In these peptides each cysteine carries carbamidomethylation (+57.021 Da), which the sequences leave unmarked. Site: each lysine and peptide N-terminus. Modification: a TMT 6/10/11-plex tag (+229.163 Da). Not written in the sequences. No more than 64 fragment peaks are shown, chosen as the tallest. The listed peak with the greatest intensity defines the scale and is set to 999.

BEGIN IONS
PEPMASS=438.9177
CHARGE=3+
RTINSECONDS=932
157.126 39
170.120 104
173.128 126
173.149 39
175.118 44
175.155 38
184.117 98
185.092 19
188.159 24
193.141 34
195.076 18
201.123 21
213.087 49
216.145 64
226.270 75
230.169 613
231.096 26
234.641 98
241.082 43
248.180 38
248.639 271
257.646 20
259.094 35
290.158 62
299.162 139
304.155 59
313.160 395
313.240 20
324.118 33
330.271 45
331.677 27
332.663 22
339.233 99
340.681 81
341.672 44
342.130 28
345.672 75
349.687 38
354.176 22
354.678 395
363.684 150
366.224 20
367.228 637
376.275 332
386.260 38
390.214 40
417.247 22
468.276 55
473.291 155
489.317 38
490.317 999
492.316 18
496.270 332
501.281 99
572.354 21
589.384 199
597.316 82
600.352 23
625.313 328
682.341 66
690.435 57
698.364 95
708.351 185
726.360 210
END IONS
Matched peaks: 376.28 is y1; 490.32 is y2; 589.38 is y3; 690.44 is y4; 367.23 is b1; 184.12 is b1 2+; 496.27 is b2; 248.64 is b2 2+; 625.31 is b3; 313.16 is b3 2+; 726.36 is b4; 363.68 is b4 2+; 473.29 is y2-NH3; 572.35 is y3-NH3; 304.16 is b3-H2O 2+; 708.35 is b4-H2O; 354.68 is b4-H2O 2+; 339.23 is a1; 468.28 is a2; 597.32 is a3; 698.36 is a4; 173.13 is internal-TV-CO; 201.12 is internal-TV; 213.09 is internal-ET-H2O; 231.10 is internal-ET; 230.17 is intact tag
Assignment: HEETVNK, probability 99%
PTMs: only the fixed ones
Precursor error: -2.5 ppm
Matched intensity: 78%
Backbone bonds with an ion: 6 of 6
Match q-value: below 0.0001
Protein's organism: Homo sapiens
Order taken from the database: none

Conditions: Sampled organism(s): Homo sapiens. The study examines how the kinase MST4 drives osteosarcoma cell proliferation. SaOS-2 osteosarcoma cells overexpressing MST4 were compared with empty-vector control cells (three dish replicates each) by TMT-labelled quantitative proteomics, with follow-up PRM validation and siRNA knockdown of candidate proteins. Experimental condition: strain: SaOS-2; material: osteosarcoma cells; tmt mix: MST4 overexpression and empty vector control, three replicates each. The enzyme used for digestion was trypsin. How were the spectra acquired? On Orbitrap Fusion, using HCD.